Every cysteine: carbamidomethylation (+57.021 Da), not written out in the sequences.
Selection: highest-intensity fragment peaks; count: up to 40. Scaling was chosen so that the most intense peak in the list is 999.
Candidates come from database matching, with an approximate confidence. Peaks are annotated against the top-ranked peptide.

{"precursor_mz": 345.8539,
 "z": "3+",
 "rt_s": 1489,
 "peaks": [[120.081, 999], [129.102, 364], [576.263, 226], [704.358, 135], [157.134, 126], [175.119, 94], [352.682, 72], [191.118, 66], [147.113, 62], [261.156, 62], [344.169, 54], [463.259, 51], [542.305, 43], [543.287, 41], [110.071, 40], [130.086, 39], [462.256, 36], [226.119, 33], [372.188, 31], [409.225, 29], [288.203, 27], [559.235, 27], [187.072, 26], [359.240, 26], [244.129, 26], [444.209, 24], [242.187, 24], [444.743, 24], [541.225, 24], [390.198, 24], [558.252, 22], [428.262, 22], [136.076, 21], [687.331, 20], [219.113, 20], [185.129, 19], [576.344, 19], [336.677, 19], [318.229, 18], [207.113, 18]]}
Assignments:
* 147.113 = y1 +K
* 261.156 = y2 +N
* 390.198 = y3 +E
* 576.263 = y5 +GE
* 704.358 = y6 +K
* 352.682 = y6++
* 409.225 = y7++ +L
* 444.743 = y8++ +A
* 219.113 = b2 +FA
* 129.102 = y1-H2O
* 130.086 = y1-NH3
* 244.129 = y2-NH3
* 372.188 = y3-H2O
* 558.252 = y5-H2O
* 559.235 = y5-NH3
* 687.331 = y6-NH3
* 344.169 = y6-NH3++
* 191.118 = a2
* 157.134 = int AL-CO
* 185.129 = int AL
* 187.072 = int GE
* 242.187 = int LK
* 444.209 = int KGEE
* 120.081 = Imm-F
Possible sequences:
1) FALKGEENK (prob. 99%)
Mods: none; Formula: C46H74N12O15; Theoretical neutral mass: 1034.5397 Da; Mass error: +0.2 ppm; Intensity explained: 83%; Protein match: Armadillo repeat-containing protein 3 (ARMC3, Q5W041); Residues: 52-60; Protein's organism: Homo sapiens; Order not fixed by the main ion series: G5-E6

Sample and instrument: The sample material stems from Homo sapiens. Sample details: clinical group: histologically normal; time: adult; material: testis; extract: basic reversed-phase peptide fractionation; method: basic reversed-phase fractionation, LTQ Orbitrap Elite; fraction: 03. The proteins had been digested by trypsin. Fragmented by HCD.